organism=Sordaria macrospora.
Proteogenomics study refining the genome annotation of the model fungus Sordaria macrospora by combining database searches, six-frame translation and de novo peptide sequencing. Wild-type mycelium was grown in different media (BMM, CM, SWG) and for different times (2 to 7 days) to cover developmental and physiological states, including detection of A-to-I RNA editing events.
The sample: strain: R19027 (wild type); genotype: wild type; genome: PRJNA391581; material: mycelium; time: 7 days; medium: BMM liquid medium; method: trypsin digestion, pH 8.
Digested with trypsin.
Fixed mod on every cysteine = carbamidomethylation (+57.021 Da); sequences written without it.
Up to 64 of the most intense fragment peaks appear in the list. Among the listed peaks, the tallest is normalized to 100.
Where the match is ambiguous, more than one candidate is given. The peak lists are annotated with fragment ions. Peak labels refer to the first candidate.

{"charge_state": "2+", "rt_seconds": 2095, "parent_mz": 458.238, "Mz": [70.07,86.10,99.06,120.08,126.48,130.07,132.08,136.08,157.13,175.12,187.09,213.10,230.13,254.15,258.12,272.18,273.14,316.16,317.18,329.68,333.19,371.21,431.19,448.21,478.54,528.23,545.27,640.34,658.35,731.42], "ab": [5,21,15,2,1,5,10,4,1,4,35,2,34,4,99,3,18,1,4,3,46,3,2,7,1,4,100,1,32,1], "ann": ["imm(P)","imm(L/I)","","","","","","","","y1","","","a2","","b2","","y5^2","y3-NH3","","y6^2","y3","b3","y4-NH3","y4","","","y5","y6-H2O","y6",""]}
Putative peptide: AWLPDTGR 99%
Modifications: none; Theoretical neutral mass: 914.4610 Da; Intensity explained: 80%; Cleavages seen: 5 of 7; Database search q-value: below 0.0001; Protein: alpha-glucosidase (SMACR_08406, A0A8S8ZKS2); Species: Sordaria macrospora; Order taken from the database: A1-W2, T6-G7